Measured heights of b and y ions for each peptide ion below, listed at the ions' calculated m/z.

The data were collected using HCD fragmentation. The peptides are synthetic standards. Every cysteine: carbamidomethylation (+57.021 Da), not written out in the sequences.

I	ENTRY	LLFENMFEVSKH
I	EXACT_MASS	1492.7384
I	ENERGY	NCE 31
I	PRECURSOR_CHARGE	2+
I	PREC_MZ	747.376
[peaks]
	(156.077, 93) y(1)
	(227.175, 100) b(2)
	(284.172, 13) y(2)
	(371.204, 43) y(3)
	(374.244, 20) b(3)
	(439.215, 1) y(7)^2
	(470.272, 25) y(4)
	(496.237, 13) y(8)^2
	(503.286, 8) b(4)
	(560.758, 12) y(9)^2
	(599.315, 24) y(5)
	(617.329, 4) b(5)
	(634.292, 82) y(10)^2
	(690.834, 25) y(11)^2
	(746.383, 46) y(6)
	(748.370, 8) b(6)
	(877.424, 24) y(7)
	(895.438, 2) b(7)
	(991.467, 49) y(8)
	(1024.481, 1) b(8)
	(1120.509, 36) y(9)
	(1123.549, 1) b(9)
	(1267.578, 57) y(10)
	(1380.662, 4) y(11)

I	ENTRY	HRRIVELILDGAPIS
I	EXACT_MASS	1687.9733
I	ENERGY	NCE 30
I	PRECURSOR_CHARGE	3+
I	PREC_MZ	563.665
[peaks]
	(106.050, 3) y(1)
	(110.071, 1) H immonium
	(219.134, 1) y(2)
	(282.180, 1) b(4)^2
	(316.187, 9) y(3)
	(396.235, 1) b(6)^2
	(509.319, 2) b(8)^2
	(565.861, 3) b(9)^2
	(623.375, 10) b(10)^2
	(651.886, 22) b(11)^2
	(687.404, 100) b(12)^2
	(735.931, 1) b(13)^2
	(792.473, 3) b(14)^2

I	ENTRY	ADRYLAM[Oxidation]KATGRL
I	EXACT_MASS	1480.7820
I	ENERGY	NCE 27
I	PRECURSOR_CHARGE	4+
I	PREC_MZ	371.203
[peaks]
	(132.102, 4) y(1)
	(172.090, 3) b(3)^2
	(187.071, 4) b(2)
	(223.640, 1) y(4)^2
	(253.622, 2) b(4)^2
	(259.158, 1) y(5)^2
	(288.203, 1) y(2)
	(288.497, 2) y(8)^3
	(310.164, 3) b(5)^2
	(323.206, 26) y(6)^2
	(326.192, 1) y(9)^3
	(343.172, 46) b(3)
	(345.224, 20) y(3)
	(345.682, 1) b(6)^2
	(396.723, 39) y(7)^2
	(432.242, 94) y(8)^2
	(432.580, 20) y(11)^3
	(446.272, 77) y(4)
	(470.922, 76) y(12)^3
	(483.247, 6) b(8)^2
	(488.784, 11) y(9)^2
	(506.236, 39) b(4)
	(517.309, 100) y(5)
	(570.316, 2) y(10)^2
	(619.320, 26) b(5)
	(645.404, 43) y(6)
	(690.357, 2) b(6)
	(792.440, 1) y(7)
	(837.392, 1) b(7)
	(863.477, 1) y(8)

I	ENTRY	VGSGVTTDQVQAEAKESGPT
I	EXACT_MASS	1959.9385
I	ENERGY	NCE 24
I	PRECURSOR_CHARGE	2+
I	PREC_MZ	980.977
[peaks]
	(157.097, 3) b(2)
	(217.118, 93) y(2)
	(244.129, 6) b(3)
	(274.140, 37) y(3)
	(301.151, 54) b(4)
	(361.172, 25) y(4)
	(400.219, 54) b(5)
	(490.214, 19) y(5)
	(501.267, 18) b(6)
	(602.314, 10) b(7)
	(618.309, 67) y(6)
	(689.346, 87) y(7)
	(717.341, 37) b(8)
	(781.371, 14) y(15)^2
	(800.894, 17) b(16)^2
	(818.389, 64) y(8)
	(830.905, 7) y(16)^2
	(844.410, 29) b(17)^2
	(845.400, 35) b(9)
	(859.416, 14) y(17)^2
	(872.921, 19) b(18)^2
	(889.426, 91) y(9)
	(902.932, 15) y(18)^2
	(921.447, 12) b(19)^2
	(931.442, 21) y(19)^2
	(944.468, 56) b(10)
	(1017.485, 100) y(10)
	(1072.527, 33) b(11)
	(1116.553, 53) y(11)
	(1143.564, 24) b(12)
	(1244.612, 38) y(12)
	(1272.607, 23) b(13)
	(1343.644, 19) b(14)
	(1359.639, 39) y(13)
	(1460.686, 40) y(14)
	(1471.739, 8) b(15)
	(1561.734, 64) y(15)
	(1600.781, 16) b(16)
	(1660.802, 3) y(16)
	(1687.813, 10) b(17)
	(1744.835, 18) b(18)

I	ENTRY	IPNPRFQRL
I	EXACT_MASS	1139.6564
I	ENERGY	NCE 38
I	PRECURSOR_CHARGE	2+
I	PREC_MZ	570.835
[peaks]
	(132.102, 5) y(1)
	(211.144, 4) b(2)
	(288.203, 2) y(2)
	(408.746, 7) y(6)^2
	(416.262, 2) y(3)
	(505.288, 4) b(8)^2
	(514.293, 100) y(8)^2
	(563.330, 5) y(4)
	(578.341, 2) b(5)
	(816.484, 2) y(6)
	(853.468, 3) b(7)

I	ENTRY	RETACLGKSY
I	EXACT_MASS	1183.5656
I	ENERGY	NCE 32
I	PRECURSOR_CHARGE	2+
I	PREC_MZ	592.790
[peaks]
	(182.081, 9) y(1)
	(269.113, 19) y(2)
	(286.151, 1) b(2)
	(309.637, 4) b(5)^2
	(366.179, 1) b(6)^2
	(387.199, 3) b(3)
	(394.690, 1) b(7)^2
	(397.208, 9) y(3)
	(450.218, 1) y(8)^2
	(454.230, 8) y(4)
	(458.236, 8) b(4)
	(458.737, 5) b(8)^2
	(502.253, 58) b(9)^2
	(567.314, 2) y(5)
	(618.266, 31) b(5)
	(727.344, 1) y(6)
	(731.350, 51) b(6)
	(788.372, 100) b(7)
	(899.429, 4) y(8)
	(916.467, 40) b(8)
	(1003.499, 1) b(9)

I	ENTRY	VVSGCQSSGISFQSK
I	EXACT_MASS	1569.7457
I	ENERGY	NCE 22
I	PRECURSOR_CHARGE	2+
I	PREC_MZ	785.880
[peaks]
	(147.113, 5) y(1)
	(199.144, 19) b(2)
	(234.145, 10) y(2)
	(286.176, 9) b(3)
	(362.203, 6) y(3)
	(503.228, 6) b(5)
	(509.272, 10) y(4)
	(596.304, 40) y(5)
	(631.287, 11) b(6)
	(643.296, 13) y(12)^2
	(686.812, 100) y(13)^2
	(736.346, 8) y(14)^2
	(766.409, 18) y(7)
	(853.441, 16) y(8)
	(940.473, 27) y(9)
	(975.456, 19) b(10)
	(1062.488, 5) b(11)
	(1068.532, 13) y(10)
	(1228.563, 6) y(11)
	(1285.584, 14) y(12)
	(1337.615, 7) b(13)
	(1372.616, 46) y(13)